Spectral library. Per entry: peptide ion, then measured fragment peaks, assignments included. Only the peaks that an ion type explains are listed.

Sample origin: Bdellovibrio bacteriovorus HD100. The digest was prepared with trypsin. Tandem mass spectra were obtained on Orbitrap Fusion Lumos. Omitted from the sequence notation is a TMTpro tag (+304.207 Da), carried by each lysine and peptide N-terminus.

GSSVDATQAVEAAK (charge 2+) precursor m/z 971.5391
305.215/44% [tag ion],451.320/100% [y(1)],522.355/45% [y(2)],536.299/18% [b(3)],593.393/47% [y(3)],722.435/46% [y(4)]
750.394/66% [b(5)],821.508/25% [y(5)],892.548/38% [y(6)],1050.535/19% [b(8)],1121.568/30% [b(9)],1192.677/25% [y(9)]
1220.644/57% [b(10)],1349.693/28% [b(11)],1420.721/33% [b(12)]
ID confidence: 0.99

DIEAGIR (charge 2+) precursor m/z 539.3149
271.176/6% [y(2)-NH3],305.215/8% [tag ion],328.198/6% [y(3)-NH3],345.224/5% [y(3)],399.235/7% [y(4)-NH3],416.261/55% [y(4)]
420.241/22% [b(1)],533.325/11% [b(2)],545.303/5% [y(5)],634.372/4% [a(3)],658.388/100% [y(6)],662.368/33% [b(3)]
705.411/2% [a(4)],733.408/8% [b(4)],790.425/46% [b(5)]
ID confidence: 0.98

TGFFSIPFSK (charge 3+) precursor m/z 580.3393
305.215/35% [tag ion],332.161/7% [internal PFS],391.740/12% [y(4)^2],451.319/100% [y(1)],463.281/18% [b(2)],538.350/57% [y(2)]
610.349/58% [b(3)],685.419/37% [y(3)],757.418/22% [b(4)],782.470/45% [y(4)],826.438/50% [b(5)-H2O],844.450/40% [b(5)]
929.540/7% [a(6)],957.541/11% [b(6)]
ID confidence: 0.99

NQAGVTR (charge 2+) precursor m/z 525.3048
175.119/74% [y(1)],259.140/38% [y(2)-NH3],276.166/12% [y(2)],305.215/6% [tag ion],329.183/4% [internal AGVT],358.209/4% [y(3)-NH3]
375.234/7% [y(3)],391.263/5% [a(1)],415.230/4% [y(4)-NH3],419.257/19% [b(1)],432.256/13% [y(4)],486.269/6% [y(5)-NH3]
503.293/35% [y(5)],516.298/20% [precursor-H2O^2],516.792/18% [precursor-NH3^2],519.324/4% [a(2)],547.315/44% [b(2)],590.360/6% [a(3)]
614.324/7% [y(6)-NH3],618.353/34% [b(3)],631.350/18% [y(6)],647.381/5% [a(4)],658.348/10% [b(4)-NH3],675.374/100% [b(4)]
746.450/20% [a(5)],774.442/42% [b(5)]
ID confidence: 0.99